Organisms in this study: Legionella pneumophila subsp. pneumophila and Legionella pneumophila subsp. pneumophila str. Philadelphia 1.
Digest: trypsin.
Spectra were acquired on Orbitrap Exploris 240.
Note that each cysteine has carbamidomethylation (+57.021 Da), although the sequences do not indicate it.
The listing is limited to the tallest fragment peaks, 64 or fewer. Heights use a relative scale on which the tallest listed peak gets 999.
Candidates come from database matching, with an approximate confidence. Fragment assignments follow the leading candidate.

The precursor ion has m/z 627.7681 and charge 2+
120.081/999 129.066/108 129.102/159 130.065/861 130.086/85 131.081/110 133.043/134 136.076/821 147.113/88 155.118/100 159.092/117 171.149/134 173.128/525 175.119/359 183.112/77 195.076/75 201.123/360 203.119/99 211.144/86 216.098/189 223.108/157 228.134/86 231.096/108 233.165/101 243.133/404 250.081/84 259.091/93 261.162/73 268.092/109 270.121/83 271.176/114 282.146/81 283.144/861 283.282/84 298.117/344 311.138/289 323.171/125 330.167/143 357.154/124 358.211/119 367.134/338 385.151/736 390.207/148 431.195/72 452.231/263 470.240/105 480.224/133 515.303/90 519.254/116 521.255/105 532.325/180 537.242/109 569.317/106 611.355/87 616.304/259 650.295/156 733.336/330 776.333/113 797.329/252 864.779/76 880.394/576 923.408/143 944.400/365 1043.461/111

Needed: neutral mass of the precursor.
Computed: 1253.522 Da. Method: (m/z − 1.00728) × 2.

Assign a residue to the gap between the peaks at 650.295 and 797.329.
The gap is 147.034, which matches methionine (M) with oxidation, residue mass 147.035.

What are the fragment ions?
175.119: y1+ +R; 390.207: y3+ +NT; 521.255: y4+ +M; 650.295: y5+ +E; 797.329: y6+ +M[Oxidation]; 944.400: y7+ +F; 311.138: b2+ +FY; 880.394: y7-CH4SO+; 1043.461: y8-CH4SO+; 283.144: a2+; 120.081: Imm-F; 136.076: Imm-Y

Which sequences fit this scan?
FYFM[Oxidation]EMNTR (prob. 0.95)

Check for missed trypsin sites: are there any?
No site was missed.